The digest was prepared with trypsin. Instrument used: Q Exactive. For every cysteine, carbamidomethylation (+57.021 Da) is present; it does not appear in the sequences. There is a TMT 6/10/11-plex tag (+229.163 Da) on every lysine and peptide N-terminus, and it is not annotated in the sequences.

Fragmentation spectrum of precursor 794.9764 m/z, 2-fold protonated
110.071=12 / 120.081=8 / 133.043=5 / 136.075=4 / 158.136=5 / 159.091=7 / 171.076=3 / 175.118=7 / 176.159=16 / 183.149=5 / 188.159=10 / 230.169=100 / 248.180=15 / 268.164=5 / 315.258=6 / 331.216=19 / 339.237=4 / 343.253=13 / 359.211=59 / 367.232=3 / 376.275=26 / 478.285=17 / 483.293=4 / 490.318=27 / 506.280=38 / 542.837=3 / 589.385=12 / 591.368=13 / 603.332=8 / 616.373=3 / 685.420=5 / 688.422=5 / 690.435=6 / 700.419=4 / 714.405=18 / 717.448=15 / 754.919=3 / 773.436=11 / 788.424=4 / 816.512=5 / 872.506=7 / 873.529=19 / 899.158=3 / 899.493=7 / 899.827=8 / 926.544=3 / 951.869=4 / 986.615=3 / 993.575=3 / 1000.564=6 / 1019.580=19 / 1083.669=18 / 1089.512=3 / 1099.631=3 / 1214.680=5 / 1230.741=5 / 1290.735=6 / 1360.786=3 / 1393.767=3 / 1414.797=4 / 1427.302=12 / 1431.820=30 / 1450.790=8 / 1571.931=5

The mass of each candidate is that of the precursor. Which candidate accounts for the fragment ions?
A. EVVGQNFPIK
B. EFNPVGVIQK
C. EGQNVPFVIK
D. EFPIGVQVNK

D. The b and y ions that match come to 3 for A, 5 for B, 3 for C and 16 for D.

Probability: 0.99
Ions assigned: y1 at 376.28; y2 at 490.32; y3 at 589.39; y4 at 717.45; y5 at 816.51; y6 at 873.53; y7 at 986.62; y8 at 1083.67; y9 at 1230.74; b1 at 359.21; b2 at 506.28; b3 at 603.33; b5 at 773.44; b6 at 872.51; b7 at 1000.56; b8 at 1099.63; y4-NH3 at 700.42; a1 at 331.22; a2 at 478.29; internal-PIG at 268.16; internal-PIGV at 367.23; Imm-F at 120.08; cleaved tag at 230.17